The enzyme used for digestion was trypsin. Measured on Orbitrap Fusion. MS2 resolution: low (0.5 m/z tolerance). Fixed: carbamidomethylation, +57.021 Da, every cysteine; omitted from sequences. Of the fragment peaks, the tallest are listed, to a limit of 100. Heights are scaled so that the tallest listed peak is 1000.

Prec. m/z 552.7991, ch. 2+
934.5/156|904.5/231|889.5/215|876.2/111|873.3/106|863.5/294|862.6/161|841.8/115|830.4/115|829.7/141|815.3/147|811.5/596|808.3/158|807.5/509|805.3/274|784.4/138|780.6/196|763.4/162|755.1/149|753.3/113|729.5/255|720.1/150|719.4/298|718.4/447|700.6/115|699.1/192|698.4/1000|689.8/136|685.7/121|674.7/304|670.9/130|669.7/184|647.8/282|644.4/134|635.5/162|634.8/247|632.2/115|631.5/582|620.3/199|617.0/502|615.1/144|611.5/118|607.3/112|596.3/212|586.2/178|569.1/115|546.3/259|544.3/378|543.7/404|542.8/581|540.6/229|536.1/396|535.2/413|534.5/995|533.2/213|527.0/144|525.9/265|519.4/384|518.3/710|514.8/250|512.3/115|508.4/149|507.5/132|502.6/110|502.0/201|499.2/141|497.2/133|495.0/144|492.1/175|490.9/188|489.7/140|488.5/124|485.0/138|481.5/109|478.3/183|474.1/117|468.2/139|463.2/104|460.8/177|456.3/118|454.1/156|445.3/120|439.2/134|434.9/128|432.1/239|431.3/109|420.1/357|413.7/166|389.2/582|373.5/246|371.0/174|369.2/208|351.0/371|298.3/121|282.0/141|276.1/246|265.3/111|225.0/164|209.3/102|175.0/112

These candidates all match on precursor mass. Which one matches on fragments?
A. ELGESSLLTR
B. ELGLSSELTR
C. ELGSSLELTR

C (ELGSSLELTR).

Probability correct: 0.99
Explained peaks: [(698.4, "b7-18"), (518.3, "y4"), (811.5, "b8-18"), (389.2, "y3"), (631.5, "y5"), (718.4, "y6"), (805.3, "y7"), (276.1, "y2"), (369.2, "b4-18"), (225.0, "b2-18"), (862.6, "y8"), (456.3, "b5-18"), (474.1, "b5"), (175.0, "y1")]